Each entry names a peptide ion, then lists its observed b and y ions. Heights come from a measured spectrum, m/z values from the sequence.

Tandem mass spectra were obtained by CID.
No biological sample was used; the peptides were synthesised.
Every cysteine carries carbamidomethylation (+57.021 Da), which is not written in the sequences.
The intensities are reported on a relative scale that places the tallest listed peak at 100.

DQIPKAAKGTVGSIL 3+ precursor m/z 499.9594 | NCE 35
<peaks>
244.093[7] (b2)
245.186[4] (y2)
327.184[1] (b6++)
332.218[1] (y3)
357.177[9] (b3)
362.703[1] (b7++)
389.239[1] (y4)
423.258[1] (y9++)
426.751[1] (b8++)
454.230[1] (b4)
455.261[2] (b9++)
488.308[9] (y5)
505.785[1] (b10++)
555.319[3] (b11++)
571.351[4] (y12++)
582.325[1] (b5)
583.830[2] (b12++)
589.356[1] (y6)
627.346[23] (b13++)
627.893[37] (y13++)
646.377[1] (y7)
653.362[1] (b6)
683.888[100] (b14++)
724.399[2] (b7)
774.472[1] (y8)
845.509[1] (y9)
852.494[1] (b8)
909.515[1] (b9)
916.546[1] (y10)
1010.563[10] (b10)
1044.641[1] (y11)
1109.631[1] (b11)
1141.694[1] (y12)
</peaks>

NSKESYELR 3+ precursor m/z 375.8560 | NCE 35
<peaks>
144.605[1] (y2++)
175.119[23] (y1)
202.082[8] (b2)
209.126[6] (y3++)
230.114[2] (b4++)
273.630[3] (b5++)
288.203[56] (y2)
290.658[19] (y4++)
330.177[1] (b3)
334.174[6] (y5++)
355.161[45] (b6++)
417.246[100] (y3)
419.682[16] (b7++)
459.220[3] (b4)
462.743[99] (y7++)
476.225[6] (b8++)
506.259[42] (y8++)
546.252[10] (b5)
580.309[8] (y4)
667.341[3] (y5)
709.315[3] (b6)
796.384[2] (y6)
838.358[1] (b7)
</peaks>

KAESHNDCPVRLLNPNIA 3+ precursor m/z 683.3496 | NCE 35
<peaks>
200.139[1] (b2)
203.139[1] (y2)
277.140[1] (b5++)
317.182[1] (y3)
329.182[1] (b3)
334.162[1] (b6++)
391.675[2] (b7++)
414.235[11] (y4)
416.214[1] (b4)
471.690[2] (b8++)
505.311[1] (y9++)
520.217[1] (b9++)
528.278[4] (y5)
553.273[2] (b5)
633.853[4] (y11++)
641.362[2] (y6)
647.802[16] (b11++)
667.316[5] (b6)
691.366[1] (y12++)
704.344[1] (b12++)
748.388[1] (y13++)
754.446[1] (y7)
760.886[26] (b13++)
782.343[2] (b7)
816.917[1] (y14++)
817.907[88] (b14++)
860.433[1] (y15++)
866.433[3] (b15++)
910.547[1] (y8)
923.455[100] (b16++)
942.373[1] (b8)
960.473[4] (y17++)
979.997[2] (b17++)
1009.615[1] (y9)
1039.426[1] (b9)
1106.668[1] (y10)
1138.495[1] (b10)
1266.699[1] (y11)
1294.596[1] (b11)
1407.680[1] (b12)
1520.764[1] (b13)
</peaks>

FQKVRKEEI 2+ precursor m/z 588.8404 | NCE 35
<peaks>
259.645[1] (y4++)
261.145[2] (y2)
276.134[24] (b2)
330.203[1] (b5++)
387.229[2] (y6++)
394.250[11] (b6++)
451.277[30] (y7++)
458.772[18] (b7++)
503.298[12] (b4)
515.306[10] (y8++)
518.282[5] (y4)
523.293[100] (b8++)
659.399[9] (b5)
674.383[15] (y5)
773.452[32] (y6)
787.494[9] (b6)
901.547[53] (y7)
916.536[13] (b7)
</peaks>

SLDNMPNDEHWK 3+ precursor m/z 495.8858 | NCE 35
<peaks>
147.113[1] (y1)
167.100[1] (y2++)
201.123[11] (b2)
300.150[1] (y4++)
316.150[2] (b3)
333.192[2] (y2)
357.664[1] (y5++)
414.685[1] (y6++)
430.193[1] (b4)
463.212[16] (y7++)
470.251[1] (y3)
528.732[3] (y8++)
561.234[1] (b5)
577.233[1] (b10++)
585.753[13] (y9++)
599.294[1] (y4)
643.267[100] (y10++)
670.272[1] (b11++)
699.809[2] (y11++)
714.321[1] (y5)
772.329[1] (b7)
828.363[1] (y6)
887.356[1] (b8)
925.416[4] (y7)
1016.399[1] (b9)
1056.457[1] (y8)
1153.458[1] (b10)
1170.500[1] (y9)
</peaks>

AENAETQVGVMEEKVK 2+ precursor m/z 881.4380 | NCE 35
<peaks>
315.130[6] (b3)
374.276[7] (y3)
386.167[6] (b4)
460.250[1] (y8++)
503.319[11] (y4)
515.210[8] (b5)
616.257[5] (b6)
624.337[4] (y11++)
632.361[11] (y5)
688.858[7] (y12++)
724.377[14] (y13++)
744.316[9] (b7)
758.851[2] (b14++)
763.402[42] (y6)
781.398[51] (y14++)
808.385[9] (b15++)
843.384[17] (b8)
845.919[6] (y15++)
862.470[11] (y7)
900.406[7] (b9)
919.492[100] (y8)
999.474[8] (b10)
1018.560[42] (y9)
1130.515[11] (b11)
1146.619[21] (y10)
1247.666[52] (y11)
1259.557[5] (b12)
1376.709[17] (y12)
1388.600[4] (b13)
1447.746[4] (y13)
1516.695[1] (b14)
1561.789[2] (y14)
1615.763[9] (b15)
</peaks>

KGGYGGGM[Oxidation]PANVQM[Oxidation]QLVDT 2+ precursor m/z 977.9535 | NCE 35
<peaks>
334.161[1] (y3)
406.208[4] (b4)
411.184[1] (b9++)
447.245[1] (y4)
463.230[2] (b5)
520.251[2] (b6)
553.258[1] (b12++)
575.304[3] (y5)
577.273[4] (b7)
617.288[3] (b13++)
690.805[2] (b14++)
722.339[7] (y6)
724.308[64] (b8)
754.835[13] (b15++)
811.377[67] (b16++)
821.361[3] (b9)
850.398[13] (y7)
860.911[100] (b17++)
892.398[25] (b10)
918.424[72] (b18++)
949.466[5] (y8)
1006.441[13] (b11)
1063.509[6] (y9)
1105.510[35] (b12)
1134.546[1] (y10)
1231.599[37] (y11)
1233.568[24] (b13)
1378.634[1] (y12)
1380.604[10] (b14)
1435.656[1] (y13)
1492.677[2] (y14)
1508.662[6] (b15)
1549.698[3] (y15)
1621.746[2] (b16)
1712.762[1] (y16)
1720.815[1] (b17)
1769.783[1] (y17)
1826.805[1] (y18)
</peaks>

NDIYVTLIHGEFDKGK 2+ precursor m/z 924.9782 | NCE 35
<peaks>
332.229[13] (y3)
343.161[23] (b3)
447.256[4] (y4)
459.227[5] (y8++)
506.225[9] (b4)
515.769[1] (y9++)
535.287[1] (b9++)
572.311[4] (y10++)
594.325[7] (y5)
605.293[8] (b5)
622.835[5] (y11++)
628.320[1] (b11++)
672.370[14] (y12++)
706.341[8] (b6)
723.367[12] (y6)
753.901[16] (y13++)
759.367[3] (b13++)
780.389[62] (y7)
819.425[16] (b7)
823.415[4] (b14++)
851.925[17] (b15++)
867.957[18] (y15++)
917.448[100] (y8)
932.509[7] (b8)
1030.532[41] (y9)
1069.568[27] (b9)
1126.589[7] (b10)
1143.616[26] (y10)
1244.663[53] (y11)
1255.632[12] (b11)
1343.732[20] (y12)
1402.700[5] (b12)
1506.795[15] (y13)
1517.727[28] (b13)
1645.822[7] (b14)
1702.844[2] (b15)
</peaks>